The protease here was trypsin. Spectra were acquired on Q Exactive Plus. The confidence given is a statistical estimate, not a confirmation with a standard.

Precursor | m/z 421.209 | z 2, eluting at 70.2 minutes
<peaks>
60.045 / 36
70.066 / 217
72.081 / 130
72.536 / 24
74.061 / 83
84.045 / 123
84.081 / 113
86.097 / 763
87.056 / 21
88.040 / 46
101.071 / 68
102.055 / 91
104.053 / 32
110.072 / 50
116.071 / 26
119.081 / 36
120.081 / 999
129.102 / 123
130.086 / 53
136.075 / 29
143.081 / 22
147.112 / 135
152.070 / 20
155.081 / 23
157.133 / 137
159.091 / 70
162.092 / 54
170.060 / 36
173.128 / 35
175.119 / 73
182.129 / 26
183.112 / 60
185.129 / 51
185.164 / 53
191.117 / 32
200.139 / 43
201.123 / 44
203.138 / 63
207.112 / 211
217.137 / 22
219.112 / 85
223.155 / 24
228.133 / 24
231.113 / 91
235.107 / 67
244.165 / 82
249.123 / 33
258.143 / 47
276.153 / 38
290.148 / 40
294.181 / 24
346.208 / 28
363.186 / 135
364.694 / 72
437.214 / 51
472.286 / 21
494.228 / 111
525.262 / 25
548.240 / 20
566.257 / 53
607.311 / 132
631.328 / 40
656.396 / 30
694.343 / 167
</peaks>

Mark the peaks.
y1 +K: 147.112
y2 +E: 276.153
y3 +S: 363.186
y4 +M: 494.228
y5 +L: 607.311
y6 +S: 694.343
b2 +FS: 235.107
y1-H2O: 129.102
y1-NH3: 130.086
y2-H2O: 258.143
a2: 207.112
int SL-CO: 173.128
int SL-H2O: 183.112
int SL: 201.123
imm(S): 60.045
imm(E-H2O): 84.045
imm(K-NH3): 84.081
imm(L/I): 86.097
imm(E): 102.055
imm(M): 104.053
imm(F): 120.081

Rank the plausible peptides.
1. FSLMSEK	confident, 99%

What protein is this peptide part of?
Phosphatidylinositol 3-kinase VPS34 (VPS34, P42339), residues 312 to 318 (not unique: other genes encoding it, 3).